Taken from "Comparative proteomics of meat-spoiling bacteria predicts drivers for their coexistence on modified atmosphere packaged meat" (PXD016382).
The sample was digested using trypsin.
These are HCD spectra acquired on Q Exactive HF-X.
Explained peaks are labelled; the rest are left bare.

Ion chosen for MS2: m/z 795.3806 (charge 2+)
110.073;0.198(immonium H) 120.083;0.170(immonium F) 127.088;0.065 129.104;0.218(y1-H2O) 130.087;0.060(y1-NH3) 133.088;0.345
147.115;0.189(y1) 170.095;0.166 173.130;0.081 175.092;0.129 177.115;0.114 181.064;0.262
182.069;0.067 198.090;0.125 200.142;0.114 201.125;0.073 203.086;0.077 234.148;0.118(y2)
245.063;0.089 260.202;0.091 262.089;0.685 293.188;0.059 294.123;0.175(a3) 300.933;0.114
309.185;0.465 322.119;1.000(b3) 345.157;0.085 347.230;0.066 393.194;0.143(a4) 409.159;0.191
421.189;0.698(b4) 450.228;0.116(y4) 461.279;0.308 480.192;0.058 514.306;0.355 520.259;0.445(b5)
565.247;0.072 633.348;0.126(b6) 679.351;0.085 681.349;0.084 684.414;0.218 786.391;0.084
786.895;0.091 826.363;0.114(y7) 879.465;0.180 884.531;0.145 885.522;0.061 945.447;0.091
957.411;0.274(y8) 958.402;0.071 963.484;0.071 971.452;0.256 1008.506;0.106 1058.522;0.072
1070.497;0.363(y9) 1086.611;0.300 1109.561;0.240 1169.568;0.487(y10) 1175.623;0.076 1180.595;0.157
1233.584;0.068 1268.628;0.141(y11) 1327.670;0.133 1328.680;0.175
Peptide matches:
#1 SN(-nh3)HVVIMNFDSESK | 0.70
#2 none of these | 0.30
Observed mass: 1588.747 Da